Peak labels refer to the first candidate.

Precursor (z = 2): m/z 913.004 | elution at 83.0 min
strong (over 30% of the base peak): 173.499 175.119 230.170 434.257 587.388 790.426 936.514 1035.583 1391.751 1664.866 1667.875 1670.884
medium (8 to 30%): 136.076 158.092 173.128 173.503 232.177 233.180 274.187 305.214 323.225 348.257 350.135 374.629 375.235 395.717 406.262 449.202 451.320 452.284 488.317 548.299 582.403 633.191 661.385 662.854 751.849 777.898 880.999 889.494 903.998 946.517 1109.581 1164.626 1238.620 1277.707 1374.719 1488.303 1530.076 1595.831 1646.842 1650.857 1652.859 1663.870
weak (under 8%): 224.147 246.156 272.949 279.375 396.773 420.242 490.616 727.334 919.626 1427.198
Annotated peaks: b4 at 790.426 | y1 at 175.119 | b1 at 434.257 | y9 at 1035.583 | y5 at 587.388 | y8 at 936.514 | y12 at 1391.751 | b5 at 889.494 | b2 at 548.299 | tag ion at 305.214 | b8 at 1238.620 | b7 at 1109.581 | b6 at 946.517 | b3 at 661.385 | y10 at 1164.626 | y3 at 375.235 | y2 at 274.187 | y11 at 1277.707 | parent-H2O++ at 903.998 | a1 at 406.262 | immonium Y at 136.076 | int(GYE) at 350.135 | int(EVGY) at 449.202 | y4 at 488.317 | y1-NH3 at 158.092 | y12-NH3 at 1374.719
Proposed peptides: {"(tmtpro)-ENLEVGYEVLTVR": "99%"}
Mods: a TMTpro tag on the N-terminus
Calculated monoisotopic mass: 1823.9954 Da
Explained intensity: 47%
Backbone bonds with an ion: 12 of 12
Protein: Cadherin EGF LAG seven-pass G-type receptor 2 (Celsr2, A6HV01)
Location: 300-312
Organism: Rattus norvegicus
Measured neutral mass: 1823.993 Da
Order not shown by the fragments: none

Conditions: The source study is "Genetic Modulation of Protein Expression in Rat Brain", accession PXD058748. The sample under study is from Rattus norvegicus. Proteolysis was carried out with trypsin. Fragmentation by HCD; spectra measured on Orbitrap Fusion.